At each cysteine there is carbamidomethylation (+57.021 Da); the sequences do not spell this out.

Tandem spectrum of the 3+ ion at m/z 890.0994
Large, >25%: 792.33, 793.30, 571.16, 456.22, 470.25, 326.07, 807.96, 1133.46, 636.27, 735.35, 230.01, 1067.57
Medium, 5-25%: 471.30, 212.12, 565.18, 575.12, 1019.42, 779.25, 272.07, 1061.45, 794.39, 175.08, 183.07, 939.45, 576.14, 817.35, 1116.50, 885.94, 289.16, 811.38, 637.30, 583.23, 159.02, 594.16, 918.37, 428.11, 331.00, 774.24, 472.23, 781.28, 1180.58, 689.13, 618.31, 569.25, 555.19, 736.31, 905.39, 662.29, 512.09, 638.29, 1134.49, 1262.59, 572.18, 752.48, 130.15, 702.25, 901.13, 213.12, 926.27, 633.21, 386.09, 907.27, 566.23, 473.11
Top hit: TQTDFPIDWAMTQNNLGVAYINR
Confidence in the match: 99%
Next best: none
Mods: none | Explained intensity: 40% | Bonds covered: 12 of 22 | Protein's organism: Trichodesmium erythraeum
Marked peaks:
792.33	y7+
793.30	y7+ M+1
1133.46	y10+
636.27	y5+
735.35	y6+
230.01	b2+
565.18	y4+
575.12	b5-H2O+
1019.42	y9+
272.07	y2-NH3+
175.08	y1+
1116.50	y10-NH3+
289.16	y2+
637.30	y5+ M+1
159.02	imm. W
918.37	b8+
428.11	b4-H2O+
331.00	b3+
736.31	y6+ M+1
905.39	y8+
1134.49	y10+ M+1

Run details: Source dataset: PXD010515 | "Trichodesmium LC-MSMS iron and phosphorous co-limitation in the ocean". Sampled organism(s): Trichodesmium erythraeum IMS101. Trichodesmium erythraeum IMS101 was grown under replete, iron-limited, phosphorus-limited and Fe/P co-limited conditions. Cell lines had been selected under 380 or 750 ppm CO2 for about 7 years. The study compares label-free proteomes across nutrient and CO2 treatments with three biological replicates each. Digestion protease: trypsin. Spectra from Orbitrap Fusion. Fragments were measured at unit resolution, so match them within 0.5 m/z.